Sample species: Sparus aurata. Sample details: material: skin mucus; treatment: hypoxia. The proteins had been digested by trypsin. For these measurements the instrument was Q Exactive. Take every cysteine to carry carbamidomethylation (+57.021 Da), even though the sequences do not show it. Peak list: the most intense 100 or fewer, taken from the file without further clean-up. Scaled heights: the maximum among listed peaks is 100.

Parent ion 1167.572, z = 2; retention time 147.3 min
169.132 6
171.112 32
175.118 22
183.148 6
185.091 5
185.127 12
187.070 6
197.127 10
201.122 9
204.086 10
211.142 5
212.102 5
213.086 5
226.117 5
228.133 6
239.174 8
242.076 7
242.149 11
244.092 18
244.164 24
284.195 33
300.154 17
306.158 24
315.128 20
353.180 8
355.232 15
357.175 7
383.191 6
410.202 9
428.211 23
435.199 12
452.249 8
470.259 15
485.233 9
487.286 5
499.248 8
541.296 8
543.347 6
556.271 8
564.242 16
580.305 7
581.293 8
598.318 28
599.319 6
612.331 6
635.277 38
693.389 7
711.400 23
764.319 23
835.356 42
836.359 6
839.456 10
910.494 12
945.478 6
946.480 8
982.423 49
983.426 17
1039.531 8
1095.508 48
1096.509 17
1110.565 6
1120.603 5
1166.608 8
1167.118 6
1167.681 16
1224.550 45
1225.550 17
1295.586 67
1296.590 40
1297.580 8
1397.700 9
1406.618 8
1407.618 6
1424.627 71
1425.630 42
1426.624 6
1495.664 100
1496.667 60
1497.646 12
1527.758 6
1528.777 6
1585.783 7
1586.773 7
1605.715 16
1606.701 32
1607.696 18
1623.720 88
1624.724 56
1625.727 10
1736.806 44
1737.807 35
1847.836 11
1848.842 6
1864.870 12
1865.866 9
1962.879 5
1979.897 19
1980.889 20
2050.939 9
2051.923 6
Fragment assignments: {"175.118": "y1", "306.158": "y2", "435.199": "y3", "564.242": "y4", "635.277": "y5", "764.319": "y6", "835.356": "y7", "982.423": "y8", "1095.508": "y9", "1224.550": "y10", "1295.586": "y11", "1424.627": "y12", "1495.664": "y13", "1623.720": "y14", "1736.806": "y15", "1864.870": "y16", "1979.897": "y17", "2050.939": "y18", "171.112": "b2", "284.195": "b3", "355.232": "b4", "470.259": "b5", "598.318": "b6", "711.400": "b7", "839.456": "b8", "910.494": "b9", "1039.531": "b10", "1110.565": "b11", "1406.618": "y12-H2O", "1605.715": "y14-H2O", "1606.701": "y14-NH3", "1847.836": "y16-NH3", "1962.879": "y17-NH3", "452.249": "b5-H2O", "580.305": "b6-H2O", "581.293": "b6-NH3", "693.389": "b7-H2O", "185.127": "LA internal", "187.070": "AD internal", "242.149": "QL internal", "244.092": "DQ internal", "300.154": "LAD internal", "315.128": "ADQ internal", "357.175": "DQL internal", "428.211": "LADQ internal", "485.233": "DQLQ internal", "599.319": "b6 13C", "836.359": "y7 13C", "983.426": "y8 13C", "1096.509": "y9 13C", "1225.550": "y10 13C", "1296.590": "y11 13C", "1407.618": "y12-H2O 13C", "1425.630": "y12 13C", "1426.624": "y12 13C2", "1496.667": "y13 13C", "1607.696": "y14-NH3 13C", "1624.724": "y14 13C", "1625.727": "y14 13C2", "1737.807": "y15 13C", "1848.842": "y16-NH3 13C", "1865.866": "y16 13C", "1980.889": "y17 13C"}
ID: AVLADQLQAEAELFAEAEEMR
Confidence: high
Modified residues: none | Elemental formula: C100H160N26O36S | Monoisotopic mass: 2333.1209 Da | Share of listed intensity explained: 84% | Bond coverage: 19 of 20 | Organism: Sparus aurata | Precursor neutral mass: 2333.129 Da | Order not shown by the fragments: A1-V2